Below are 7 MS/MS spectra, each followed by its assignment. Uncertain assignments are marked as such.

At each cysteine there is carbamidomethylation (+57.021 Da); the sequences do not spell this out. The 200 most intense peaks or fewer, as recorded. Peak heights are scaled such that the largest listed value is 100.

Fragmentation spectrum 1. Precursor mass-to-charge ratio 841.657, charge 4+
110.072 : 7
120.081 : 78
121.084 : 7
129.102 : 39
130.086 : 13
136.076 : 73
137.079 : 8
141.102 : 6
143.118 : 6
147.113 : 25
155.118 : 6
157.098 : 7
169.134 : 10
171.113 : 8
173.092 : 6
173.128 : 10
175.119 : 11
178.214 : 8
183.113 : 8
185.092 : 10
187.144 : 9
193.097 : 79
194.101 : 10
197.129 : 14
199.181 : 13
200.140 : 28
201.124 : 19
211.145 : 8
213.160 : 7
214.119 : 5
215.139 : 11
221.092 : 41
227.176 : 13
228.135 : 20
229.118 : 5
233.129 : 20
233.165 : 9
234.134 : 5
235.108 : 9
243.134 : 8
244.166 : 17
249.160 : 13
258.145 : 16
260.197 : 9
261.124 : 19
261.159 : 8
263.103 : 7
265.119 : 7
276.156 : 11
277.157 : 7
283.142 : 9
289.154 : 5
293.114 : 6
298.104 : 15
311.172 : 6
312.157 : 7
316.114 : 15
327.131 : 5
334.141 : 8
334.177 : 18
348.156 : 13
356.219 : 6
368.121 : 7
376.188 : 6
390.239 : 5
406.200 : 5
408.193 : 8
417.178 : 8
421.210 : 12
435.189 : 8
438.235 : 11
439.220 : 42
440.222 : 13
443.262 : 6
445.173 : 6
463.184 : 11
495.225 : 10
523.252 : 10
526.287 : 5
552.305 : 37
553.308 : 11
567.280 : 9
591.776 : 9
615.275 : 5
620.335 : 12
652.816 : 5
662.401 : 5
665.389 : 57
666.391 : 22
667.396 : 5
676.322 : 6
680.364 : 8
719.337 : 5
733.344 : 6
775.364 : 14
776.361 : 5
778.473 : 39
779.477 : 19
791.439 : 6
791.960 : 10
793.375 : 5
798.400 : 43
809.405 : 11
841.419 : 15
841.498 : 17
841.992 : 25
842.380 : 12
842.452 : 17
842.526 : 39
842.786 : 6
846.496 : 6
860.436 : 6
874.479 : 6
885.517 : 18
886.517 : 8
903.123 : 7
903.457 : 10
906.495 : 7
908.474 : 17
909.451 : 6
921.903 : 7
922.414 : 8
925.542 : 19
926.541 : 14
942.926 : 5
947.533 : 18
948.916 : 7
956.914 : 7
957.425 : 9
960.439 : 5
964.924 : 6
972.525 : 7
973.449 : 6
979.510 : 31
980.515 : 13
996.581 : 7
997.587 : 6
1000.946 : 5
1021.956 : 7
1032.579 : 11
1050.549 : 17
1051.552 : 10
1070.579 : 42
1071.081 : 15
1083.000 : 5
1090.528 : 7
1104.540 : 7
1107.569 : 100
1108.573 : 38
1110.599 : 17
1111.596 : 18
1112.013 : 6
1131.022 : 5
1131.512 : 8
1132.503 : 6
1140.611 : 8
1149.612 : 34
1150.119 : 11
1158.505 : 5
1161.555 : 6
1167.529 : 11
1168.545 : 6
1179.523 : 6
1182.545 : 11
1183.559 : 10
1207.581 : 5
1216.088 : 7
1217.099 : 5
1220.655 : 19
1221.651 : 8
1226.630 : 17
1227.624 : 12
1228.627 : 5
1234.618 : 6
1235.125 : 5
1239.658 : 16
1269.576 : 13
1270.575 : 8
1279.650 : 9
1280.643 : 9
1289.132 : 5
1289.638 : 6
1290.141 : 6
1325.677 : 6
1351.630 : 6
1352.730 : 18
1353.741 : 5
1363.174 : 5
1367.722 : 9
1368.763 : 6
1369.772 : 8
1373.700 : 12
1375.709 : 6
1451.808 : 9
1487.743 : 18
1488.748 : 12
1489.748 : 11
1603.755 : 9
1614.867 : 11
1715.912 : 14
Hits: not identified
Neutral mass: 3362.599 Da

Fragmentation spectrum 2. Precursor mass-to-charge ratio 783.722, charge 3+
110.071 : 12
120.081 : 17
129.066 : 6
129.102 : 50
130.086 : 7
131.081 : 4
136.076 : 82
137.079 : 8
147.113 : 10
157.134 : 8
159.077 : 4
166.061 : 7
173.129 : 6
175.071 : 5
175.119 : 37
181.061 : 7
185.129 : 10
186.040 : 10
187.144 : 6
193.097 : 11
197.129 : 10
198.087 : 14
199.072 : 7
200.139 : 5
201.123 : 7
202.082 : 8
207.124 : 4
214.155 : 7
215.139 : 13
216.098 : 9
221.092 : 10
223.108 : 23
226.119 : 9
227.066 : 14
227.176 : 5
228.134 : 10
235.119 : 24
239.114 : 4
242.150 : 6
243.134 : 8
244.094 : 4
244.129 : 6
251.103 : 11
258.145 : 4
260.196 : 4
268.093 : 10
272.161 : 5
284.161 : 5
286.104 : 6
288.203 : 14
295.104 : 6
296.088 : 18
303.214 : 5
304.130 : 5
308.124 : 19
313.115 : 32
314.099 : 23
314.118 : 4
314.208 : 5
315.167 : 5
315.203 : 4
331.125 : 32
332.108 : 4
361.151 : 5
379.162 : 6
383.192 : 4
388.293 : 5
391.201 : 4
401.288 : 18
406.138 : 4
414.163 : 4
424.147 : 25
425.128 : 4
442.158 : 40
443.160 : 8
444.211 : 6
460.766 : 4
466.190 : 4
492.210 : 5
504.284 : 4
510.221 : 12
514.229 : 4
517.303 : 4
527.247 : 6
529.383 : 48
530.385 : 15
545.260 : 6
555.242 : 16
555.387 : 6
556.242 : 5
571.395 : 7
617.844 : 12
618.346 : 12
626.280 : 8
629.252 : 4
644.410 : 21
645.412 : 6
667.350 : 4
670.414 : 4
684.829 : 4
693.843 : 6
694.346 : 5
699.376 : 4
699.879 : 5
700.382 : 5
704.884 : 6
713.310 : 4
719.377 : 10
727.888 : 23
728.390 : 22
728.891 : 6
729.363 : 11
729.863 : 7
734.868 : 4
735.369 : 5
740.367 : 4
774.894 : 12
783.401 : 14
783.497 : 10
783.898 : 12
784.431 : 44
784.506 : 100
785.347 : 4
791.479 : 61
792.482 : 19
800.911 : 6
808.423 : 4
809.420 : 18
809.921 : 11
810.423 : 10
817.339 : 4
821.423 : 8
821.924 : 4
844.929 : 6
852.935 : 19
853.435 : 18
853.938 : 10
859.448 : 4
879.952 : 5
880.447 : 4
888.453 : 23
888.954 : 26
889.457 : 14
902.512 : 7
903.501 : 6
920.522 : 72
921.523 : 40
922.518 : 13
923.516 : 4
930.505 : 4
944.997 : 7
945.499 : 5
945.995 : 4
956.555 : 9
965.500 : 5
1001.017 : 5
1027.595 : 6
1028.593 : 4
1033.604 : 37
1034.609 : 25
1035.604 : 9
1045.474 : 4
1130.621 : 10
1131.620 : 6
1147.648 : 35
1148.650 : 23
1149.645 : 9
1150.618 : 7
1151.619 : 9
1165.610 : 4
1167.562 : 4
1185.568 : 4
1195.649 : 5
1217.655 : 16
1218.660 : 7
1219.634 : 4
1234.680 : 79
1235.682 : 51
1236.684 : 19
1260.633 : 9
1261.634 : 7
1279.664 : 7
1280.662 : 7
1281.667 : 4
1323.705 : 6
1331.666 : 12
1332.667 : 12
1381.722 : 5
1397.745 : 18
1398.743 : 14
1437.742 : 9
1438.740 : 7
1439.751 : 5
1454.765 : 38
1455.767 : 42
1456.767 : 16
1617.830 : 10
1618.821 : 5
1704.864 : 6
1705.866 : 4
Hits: no peptide assigned
Neutral mass: 2348.144 Da

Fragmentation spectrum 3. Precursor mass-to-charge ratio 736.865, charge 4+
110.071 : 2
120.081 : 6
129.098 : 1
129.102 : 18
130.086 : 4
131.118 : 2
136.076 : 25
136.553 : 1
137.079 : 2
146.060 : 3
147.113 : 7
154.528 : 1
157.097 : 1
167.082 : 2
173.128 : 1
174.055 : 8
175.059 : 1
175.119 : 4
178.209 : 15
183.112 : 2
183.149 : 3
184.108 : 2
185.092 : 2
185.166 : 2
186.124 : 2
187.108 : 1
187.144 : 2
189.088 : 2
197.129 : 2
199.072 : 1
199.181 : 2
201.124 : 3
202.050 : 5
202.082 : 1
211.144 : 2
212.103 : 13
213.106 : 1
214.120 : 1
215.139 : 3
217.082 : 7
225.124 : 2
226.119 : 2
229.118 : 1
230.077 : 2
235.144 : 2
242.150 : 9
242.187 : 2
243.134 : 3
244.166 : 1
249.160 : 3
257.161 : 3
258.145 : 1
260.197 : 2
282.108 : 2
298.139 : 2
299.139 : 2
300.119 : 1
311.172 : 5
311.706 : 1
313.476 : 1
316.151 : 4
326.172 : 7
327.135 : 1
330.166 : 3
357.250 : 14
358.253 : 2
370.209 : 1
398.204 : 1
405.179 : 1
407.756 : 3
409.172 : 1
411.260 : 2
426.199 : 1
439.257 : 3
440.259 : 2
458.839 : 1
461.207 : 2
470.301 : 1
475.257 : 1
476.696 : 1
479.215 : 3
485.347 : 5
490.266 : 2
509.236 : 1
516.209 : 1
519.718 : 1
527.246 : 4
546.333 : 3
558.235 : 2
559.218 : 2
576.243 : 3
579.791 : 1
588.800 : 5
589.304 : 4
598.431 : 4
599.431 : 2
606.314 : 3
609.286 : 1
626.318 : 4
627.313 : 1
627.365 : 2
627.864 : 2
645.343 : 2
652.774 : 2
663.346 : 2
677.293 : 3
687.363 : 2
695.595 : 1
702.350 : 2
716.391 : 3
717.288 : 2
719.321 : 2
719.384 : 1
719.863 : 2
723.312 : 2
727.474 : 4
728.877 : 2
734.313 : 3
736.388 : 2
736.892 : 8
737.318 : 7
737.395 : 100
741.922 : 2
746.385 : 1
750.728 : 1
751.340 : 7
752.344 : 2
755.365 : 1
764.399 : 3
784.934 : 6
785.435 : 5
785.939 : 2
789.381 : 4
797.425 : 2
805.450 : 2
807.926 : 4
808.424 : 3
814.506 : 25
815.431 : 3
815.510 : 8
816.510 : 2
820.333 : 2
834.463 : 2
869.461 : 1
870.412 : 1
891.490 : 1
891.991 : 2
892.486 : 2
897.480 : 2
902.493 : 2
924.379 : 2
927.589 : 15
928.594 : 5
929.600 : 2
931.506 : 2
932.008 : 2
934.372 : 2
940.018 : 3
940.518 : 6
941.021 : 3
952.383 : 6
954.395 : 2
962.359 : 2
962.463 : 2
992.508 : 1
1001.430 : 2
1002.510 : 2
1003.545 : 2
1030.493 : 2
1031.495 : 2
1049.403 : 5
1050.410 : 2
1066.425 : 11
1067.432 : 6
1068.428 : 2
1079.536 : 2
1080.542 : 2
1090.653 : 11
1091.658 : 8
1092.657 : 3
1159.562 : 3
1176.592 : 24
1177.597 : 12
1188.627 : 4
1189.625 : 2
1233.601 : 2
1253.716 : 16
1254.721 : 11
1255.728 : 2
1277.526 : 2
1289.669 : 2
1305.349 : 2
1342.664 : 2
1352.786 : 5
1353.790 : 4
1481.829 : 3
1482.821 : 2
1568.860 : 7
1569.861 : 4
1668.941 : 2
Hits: unknown
Neutral mass: 2943.431 Da

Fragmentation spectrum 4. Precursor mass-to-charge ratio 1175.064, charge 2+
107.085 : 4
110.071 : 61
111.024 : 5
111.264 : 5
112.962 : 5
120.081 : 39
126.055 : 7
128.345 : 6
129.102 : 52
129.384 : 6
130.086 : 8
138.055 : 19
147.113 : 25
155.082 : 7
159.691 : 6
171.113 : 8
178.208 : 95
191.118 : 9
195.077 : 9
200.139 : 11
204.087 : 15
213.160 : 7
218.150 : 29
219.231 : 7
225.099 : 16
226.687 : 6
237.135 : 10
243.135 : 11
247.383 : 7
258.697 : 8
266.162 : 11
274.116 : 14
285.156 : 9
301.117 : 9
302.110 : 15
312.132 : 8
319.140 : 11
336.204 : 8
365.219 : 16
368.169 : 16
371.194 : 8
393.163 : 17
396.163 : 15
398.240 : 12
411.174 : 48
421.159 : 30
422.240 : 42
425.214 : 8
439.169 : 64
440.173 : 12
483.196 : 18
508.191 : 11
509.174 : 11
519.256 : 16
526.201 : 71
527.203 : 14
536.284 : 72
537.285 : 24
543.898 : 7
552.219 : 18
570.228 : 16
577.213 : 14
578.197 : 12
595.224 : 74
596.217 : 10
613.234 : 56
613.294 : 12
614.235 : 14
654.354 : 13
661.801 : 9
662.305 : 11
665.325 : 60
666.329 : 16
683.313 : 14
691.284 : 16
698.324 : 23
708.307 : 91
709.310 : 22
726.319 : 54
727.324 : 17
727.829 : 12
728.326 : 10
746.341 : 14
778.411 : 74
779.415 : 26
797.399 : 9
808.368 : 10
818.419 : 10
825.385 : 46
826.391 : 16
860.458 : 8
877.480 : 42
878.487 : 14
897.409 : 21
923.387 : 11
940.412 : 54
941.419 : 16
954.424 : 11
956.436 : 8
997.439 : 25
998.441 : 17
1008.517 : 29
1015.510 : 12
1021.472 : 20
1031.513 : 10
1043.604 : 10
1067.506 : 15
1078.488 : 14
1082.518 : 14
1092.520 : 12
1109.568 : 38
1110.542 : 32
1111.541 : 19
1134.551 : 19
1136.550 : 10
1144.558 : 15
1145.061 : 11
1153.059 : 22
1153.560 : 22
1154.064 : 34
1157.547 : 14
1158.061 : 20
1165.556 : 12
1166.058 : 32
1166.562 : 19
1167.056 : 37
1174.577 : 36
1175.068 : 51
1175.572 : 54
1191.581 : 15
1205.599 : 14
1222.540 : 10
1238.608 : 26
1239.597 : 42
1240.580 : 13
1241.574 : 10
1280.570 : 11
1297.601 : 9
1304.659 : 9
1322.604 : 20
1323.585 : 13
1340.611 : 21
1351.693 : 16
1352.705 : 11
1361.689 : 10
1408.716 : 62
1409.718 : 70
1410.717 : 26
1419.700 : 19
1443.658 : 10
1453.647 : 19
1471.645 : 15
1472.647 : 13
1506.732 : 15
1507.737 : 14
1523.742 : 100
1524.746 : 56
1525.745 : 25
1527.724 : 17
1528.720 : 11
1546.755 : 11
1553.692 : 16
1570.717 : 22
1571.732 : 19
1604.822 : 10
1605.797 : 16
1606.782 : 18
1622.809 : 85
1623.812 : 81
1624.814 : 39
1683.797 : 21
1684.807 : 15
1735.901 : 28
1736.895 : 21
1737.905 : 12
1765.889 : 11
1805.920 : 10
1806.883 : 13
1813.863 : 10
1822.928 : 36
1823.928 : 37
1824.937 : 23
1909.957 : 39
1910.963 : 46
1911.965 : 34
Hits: {"(ac)-GN(deam)SHSSIVDGLETMVLENGFAK isolated at M+1": 0.99}
Explained intensity: 59%
Neutral mass: 2348.113 Da (M+1 peak)
Annotation: immonium H = 110.071 | immonium F = 120.081 | y1-H2O = 129.102 | y1-NH3 = 130.086 | y1 = 147.113 | internal-GL = 171.113 | y2-H2O = 200.139 | internal-IV = 213.160 | y2 = 218.150 | internal-SH = 225.099 | internal-LE = 243.135 | internal-ENG = 301.117 | internal-SHS = 312.132 | internal-NGF = 319.140 | y3 = 365.219 | y4 = 422.240 | internal-HSSI = 425.214 | y5-NH3 = 519.256 | y5 = 536.284 | y5 13C = 537.285 | b13-H2O^2 = 661.801 | b13-H2O^2 13C = 662.305 | y6 = 665.325 | y6 13C = 666.329 | b7-H2O = 708.307 | b7-H2O 13C = 709.310 | y7 = 778.411 | y7 13C = 779.415 | b8 = 825.385 | b8 13C = 826.391 | y8-NH3 = 860.458 | y8 = 877.480 | y8 13C = 878.487 | b9-NH3 = 923.387 | b9 = 940.412 | b9 13C = 941.419 | b10 = 997.439 | b10 13C = 998.441 | y9 = 1008.517 | y19-NH3^2 = 1015.510 | y10 = 1109.568 | precursor-H2O^2 = 1165.556 | precursor-NH3^2 = 1166.058 | precursor-NH3^2 13C = 1166.562 | precursor-NH3^2 13C2 = 1167.056 | b12-NH3 = 1222.540 | y11 = 1238.608 | y11 13C = 1239.597 | y11 13C2 = 1240.580 | y11 13C3 = 1241.574 | b13-H2O = 1322.604 | b13-NH3 = 1323.585 | b13 = 1340.611 | y12 = 1351.693 | y12 13C = 1352.705 | y13 = 1408.716 | y13 13C = 1409.718 | y13 13C2 = 1410.717 | a14 = 1443.658 | b14-H2O = 1453.647 | b14 = 1471.645 | b14 13C = 1472.647 | y14-NH3 = 1506.732 | y14-NH3 13C = 1507.737 | y14 = 1523.742 | y14 13C = 1524.746 | y14 13C2 = 1525.745 | b15-NH3 = 1553.692 | b15 = 1570.717 | b15 13C = 1571.732 | y15-H2O = 1604.822 | y15-NH3 = 1605.797 | y15-NH3 13C = 1606.782 | y15 = 1622.809 | y15 13C = 1623.812 | y15 13C2 = 1624.814 | b16 = 1683.797 | b16 13C = 1684.807 | y16 = 1735.901 | y16 13C = 1736.895 | y16 13C2 = 1737.905 | y17-NH3 = 1805.920 | y17 = 1822.928 | y17 13C = 1823.928 | y17 13C2 = 1824.937 | y18 = 1909.957 | y18 13C = 1910.963 | y18 13C2 = 1911.965

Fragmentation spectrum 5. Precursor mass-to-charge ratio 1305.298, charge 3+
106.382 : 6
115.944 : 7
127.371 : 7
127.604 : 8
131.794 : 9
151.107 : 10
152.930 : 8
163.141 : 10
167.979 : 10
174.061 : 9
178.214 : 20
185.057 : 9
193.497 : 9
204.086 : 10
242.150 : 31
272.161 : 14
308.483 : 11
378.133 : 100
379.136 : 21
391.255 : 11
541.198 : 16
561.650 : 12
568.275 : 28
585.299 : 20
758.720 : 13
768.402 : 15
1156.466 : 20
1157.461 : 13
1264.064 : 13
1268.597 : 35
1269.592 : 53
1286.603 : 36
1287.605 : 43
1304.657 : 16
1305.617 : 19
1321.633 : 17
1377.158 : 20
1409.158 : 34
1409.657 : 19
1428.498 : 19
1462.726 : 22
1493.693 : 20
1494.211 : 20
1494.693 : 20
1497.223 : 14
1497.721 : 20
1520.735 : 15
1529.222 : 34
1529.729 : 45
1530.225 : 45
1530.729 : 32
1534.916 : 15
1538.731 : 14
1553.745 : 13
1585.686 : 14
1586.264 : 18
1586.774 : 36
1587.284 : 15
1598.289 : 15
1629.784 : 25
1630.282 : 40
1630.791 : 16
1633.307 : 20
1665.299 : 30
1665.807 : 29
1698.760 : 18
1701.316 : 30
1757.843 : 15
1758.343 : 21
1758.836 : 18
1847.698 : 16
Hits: not identified
Neutral mass: 3912.872 Da

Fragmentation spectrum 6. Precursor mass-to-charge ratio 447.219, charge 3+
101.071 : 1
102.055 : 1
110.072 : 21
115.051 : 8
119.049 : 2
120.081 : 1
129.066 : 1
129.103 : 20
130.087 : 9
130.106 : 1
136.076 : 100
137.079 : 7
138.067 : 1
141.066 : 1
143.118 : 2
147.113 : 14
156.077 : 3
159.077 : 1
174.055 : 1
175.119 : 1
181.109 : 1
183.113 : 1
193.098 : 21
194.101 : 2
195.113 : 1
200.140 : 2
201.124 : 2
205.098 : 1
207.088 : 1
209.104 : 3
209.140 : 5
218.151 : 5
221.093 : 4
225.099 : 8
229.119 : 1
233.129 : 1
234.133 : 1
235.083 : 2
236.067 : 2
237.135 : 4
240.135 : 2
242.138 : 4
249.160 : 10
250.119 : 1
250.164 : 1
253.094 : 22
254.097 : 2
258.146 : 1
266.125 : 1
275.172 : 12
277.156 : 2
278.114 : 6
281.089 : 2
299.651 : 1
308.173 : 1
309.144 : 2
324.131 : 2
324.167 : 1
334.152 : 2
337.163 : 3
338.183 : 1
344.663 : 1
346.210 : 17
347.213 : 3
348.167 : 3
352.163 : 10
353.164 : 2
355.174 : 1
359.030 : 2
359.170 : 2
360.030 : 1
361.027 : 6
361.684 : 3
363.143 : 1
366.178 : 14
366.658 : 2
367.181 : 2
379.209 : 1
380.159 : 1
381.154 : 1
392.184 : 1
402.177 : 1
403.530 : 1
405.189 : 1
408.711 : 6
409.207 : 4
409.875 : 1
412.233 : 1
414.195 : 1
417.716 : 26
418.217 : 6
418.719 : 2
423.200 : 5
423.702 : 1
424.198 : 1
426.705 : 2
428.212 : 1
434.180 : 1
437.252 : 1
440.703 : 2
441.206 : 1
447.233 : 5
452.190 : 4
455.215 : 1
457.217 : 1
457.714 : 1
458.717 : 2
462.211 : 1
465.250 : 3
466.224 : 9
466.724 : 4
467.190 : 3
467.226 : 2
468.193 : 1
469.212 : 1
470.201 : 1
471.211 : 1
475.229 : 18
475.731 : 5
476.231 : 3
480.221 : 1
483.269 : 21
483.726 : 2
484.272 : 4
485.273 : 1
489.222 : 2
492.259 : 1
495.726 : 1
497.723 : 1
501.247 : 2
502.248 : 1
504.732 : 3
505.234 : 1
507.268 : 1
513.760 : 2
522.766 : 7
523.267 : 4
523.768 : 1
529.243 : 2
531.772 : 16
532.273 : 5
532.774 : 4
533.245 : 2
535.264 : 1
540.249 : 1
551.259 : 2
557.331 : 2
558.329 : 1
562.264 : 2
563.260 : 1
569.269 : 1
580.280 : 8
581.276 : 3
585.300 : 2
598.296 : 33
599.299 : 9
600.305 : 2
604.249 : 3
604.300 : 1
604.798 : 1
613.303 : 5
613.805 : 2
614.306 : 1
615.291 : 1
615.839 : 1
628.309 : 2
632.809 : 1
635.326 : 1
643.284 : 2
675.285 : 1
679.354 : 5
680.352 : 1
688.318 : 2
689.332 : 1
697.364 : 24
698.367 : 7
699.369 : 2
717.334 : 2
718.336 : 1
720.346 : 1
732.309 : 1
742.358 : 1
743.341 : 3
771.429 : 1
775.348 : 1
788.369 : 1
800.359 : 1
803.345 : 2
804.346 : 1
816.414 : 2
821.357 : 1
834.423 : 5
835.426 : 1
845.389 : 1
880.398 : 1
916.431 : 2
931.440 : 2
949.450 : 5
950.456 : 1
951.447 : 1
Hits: {"GGYLDHVN(deam)HAGAK": 0.99}
Explained intensity: 76%
Neutral mass: 1338.635 Da
Annotation: internal-AG-CO = 101.071 | immonium H = 110.072 | b2 = 115.051 | internal-AG = 129.066 | y1-H2O = 129.103 | y1-NH3 = 130.087 | y1-H2O 13C = 130.106 | immonium Y = 136.076 | immonium Y 13C = 137.079 | y1 = 147.113 | internal-HA-CO = 181.109 | internal-GY-CO = 193.098 | internal-GY-CO 13C = 194.101 | y2-H2O = 200.140 | y2-NH3 = 201.124 | internal-HA = 209.104 | internal-HV-CO = 209.140 | y2 = 218.151 | internal-GY = 221.093 | internal-DH-CO = 225.099 | internal-LD = 229.119 | internal-HV = 237.135 | y5^2 = 242.138 | internal-YL-CO = 249.160 | a3 = 250.119 | internal-YL-CO 13C = 250.164 | internal-DH = 253.094 | internal-DH 13C = 254.097 | y3-NH3 = 258.146 | internal-HAG = 266.125 | y3 = 275.172 | internal-YL = 277.156 | b3 = 278.114 | y6^2 = 299.651 | internal-N(deam)HA = 324.131 | internal-HAGA = 337.163 | y4 = 346.210 | y4 13C = 347.213 | internal-DHV = 352.163 | internal-DHV 13C = 353.164 | internal-LDH = 366.178 | internal-LDH 13C = 367.181 | internal-N(deam)HAG = 381.154 | internal-YLD = 392.184 | y11^3 = 409.207 | y8^2 = 417.716 | y8^2 13C = 418.217 | y8^2 13C2 = 418.719 | internal-VN(deam)HA = 423.200 | internal-VN(deam)HA 13C = 424.198 | y12^3 = 428.212 | internal-LDHV = 465.250 | internal-DHVN(deam) = 467.190 | internal-DHVN(deam) 13C = 468.193 | y9^2 = 475.229 | y9^2 13C = 475.731 | y9^2 13C2 = 476.231 | y5 = 483.269 | y5 13C = 484.272 | y5 13C2 = 485.273 | internal-HVN(deam)H = 489.222 | b9^2 = 497.723 | y10-H2O^2 = 522.766 | y10-H2O^2 13C = 523.267 | y10-H2O^2 13C2 = 523.768 | internal-YLDH = 529.243 | y10^2 = 531.772 | y10^2 13C = 532.273 | y10^2 13C2 = 532.774 | b10^2 = 533.245 | y6 = 598.296 | y6 13C = 599.299 | y6 13C2 = 600.305 | y11-H2O^2 = 604.300 | y11-H2O^2 13C = 604.798 | y11^2 = 613.303 | y11^2 13C = 613.805 | y11^2 13C2 = 614.306 | a6 = 615.291 | y12-H2O^2 = 632.809 | b6 = 643.284 | y7 = 697.364 | y7 13C = 698.367 | y7 13C2 = 699.369 | b7 = 742.358 | y8 = 834.423 | y8 13C = 835.426 | y9-H2O = 931.440 | y9 = 949.450 | y9 13C = 950.456 | y9 13C2 = 951.447

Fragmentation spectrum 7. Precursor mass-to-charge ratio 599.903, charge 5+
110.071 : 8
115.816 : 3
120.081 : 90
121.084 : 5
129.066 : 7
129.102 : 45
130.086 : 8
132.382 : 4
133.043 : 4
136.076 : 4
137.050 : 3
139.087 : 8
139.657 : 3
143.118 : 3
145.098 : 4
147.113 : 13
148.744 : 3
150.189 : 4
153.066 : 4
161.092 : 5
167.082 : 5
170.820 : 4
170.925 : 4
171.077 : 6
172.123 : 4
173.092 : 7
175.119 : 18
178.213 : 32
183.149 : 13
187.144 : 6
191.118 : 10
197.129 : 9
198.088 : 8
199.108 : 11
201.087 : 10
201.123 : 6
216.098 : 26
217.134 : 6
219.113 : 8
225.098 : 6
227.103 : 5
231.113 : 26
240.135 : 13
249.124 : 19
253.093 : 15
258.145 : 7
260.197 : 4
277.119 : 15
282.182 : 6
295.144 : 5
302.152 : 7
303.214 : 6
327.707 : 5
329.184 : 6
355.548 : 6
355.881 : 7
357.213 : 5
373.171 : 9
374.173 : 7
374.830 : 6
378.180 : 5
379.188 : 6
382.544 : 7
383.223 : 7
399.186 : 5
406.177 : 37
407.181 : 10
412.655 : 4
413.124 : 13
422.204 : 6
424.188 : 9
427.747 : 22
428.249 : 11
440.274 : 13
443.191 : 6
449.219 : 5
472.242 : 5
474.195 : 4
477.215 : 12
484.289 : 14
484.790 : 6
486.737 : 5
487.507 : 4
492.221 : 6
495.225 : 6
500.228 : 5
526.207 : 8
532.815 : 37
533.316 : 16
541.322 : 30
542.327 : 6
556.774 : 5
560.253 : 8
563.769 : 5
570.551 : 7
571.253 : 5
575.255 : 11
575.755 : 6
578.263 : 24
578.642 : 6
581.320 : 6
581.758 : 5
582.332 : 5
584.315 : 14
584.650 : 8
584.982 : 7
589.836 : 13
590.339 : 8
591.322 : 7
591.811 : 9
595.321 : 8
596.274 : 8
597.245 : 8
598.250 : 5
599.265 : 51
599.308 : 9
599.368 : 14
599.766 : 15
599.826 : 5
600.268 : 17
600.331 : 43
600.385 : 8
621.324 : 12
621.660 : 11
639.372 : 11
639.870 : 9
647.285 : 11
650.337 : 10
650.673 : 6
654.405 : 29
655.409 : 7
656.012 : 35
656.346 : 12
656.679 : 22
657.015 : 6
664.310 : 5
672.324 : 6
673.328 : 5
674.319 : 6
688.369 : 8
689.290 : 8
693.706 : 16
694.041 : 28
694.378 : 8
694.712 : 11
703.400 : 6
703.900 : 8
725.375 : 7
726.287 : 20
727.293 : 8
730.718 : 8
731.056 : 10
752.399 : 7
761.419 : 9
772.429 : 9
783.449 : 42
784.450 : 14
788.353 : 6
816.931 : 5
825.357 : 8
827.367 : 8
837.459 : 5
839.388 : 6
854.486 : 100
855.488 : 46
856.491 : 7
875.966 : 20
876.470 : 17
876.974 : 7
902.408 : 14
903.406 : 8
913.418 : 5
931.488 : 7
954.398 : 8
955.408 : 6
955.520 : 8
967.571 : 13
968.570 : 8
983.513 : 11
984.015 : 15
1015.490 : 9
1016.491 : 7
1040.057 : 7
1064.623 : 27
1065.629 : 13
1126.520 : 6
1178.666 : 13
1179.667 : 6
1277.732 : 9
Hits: unidentified
Neutral mass: 2994.479 Da

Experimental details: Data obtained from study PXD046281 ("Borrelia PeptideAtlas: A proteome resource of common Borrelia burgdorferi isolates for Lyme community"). The sample comes from Borreliella burgdorferi. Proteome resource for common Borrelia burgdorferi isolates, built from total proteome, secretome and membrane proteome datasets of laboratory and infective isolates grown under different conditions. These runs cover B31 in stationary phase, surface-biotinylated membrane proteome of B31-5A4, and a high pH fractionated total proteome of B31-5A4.